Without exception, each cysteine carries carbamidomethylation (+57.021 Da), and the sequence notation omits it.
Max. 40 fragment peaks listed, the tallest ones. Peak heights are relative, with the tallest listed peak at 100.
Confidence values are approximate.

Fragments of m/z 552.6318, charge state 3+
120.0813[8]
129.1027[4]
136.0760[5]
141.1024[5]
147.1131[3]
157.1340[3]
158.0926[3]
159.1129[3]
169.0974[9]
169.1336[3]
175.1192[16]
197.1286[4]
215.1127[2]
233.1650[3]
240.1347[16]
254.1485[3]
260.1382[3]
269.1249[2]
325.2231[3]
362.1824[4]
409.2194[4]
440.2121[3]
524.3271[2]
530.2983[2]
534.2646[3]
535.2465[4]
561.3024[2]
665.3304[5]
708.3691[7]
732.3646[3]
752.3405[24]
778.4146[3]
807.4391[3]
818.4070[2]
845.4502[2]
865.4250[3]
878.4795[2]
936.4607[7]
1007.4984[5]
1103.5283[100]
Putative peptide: ERPEPVVAIGTATGMK, probable
Calculated mass: 1654.8712 Da; Share of listed intensity explained: 10%; Bond coverage: 5 of 15; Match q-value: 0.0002; Source protein: Threonine synthase (thrC1, A0ABY3YSP5); Stretches of unproven order: E1-V6, G10-M15
Explained peaks: b6 = 708.3691, y7 = 665.3304, y1-18 = 129.1027, y8 = 778.4146, b7 = 807.4391, y1 = 147.1131, b2-17 = 269.1249, b8 = 878.4795

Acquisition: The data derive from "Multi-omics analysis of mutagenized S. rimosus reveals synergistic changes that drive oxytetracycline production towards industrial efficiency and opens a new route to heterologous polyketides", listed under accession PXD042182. Sampled organism(s): Streptomyces rimosus subsp. rimosus. Recorded for this sample: material: cells. The enzyme used for digestion was trypsin. Data were collected on Q Exactive HF. Fragment m/z values are singly charged equivalents where a charge could be assigned, and as recorded otherwise.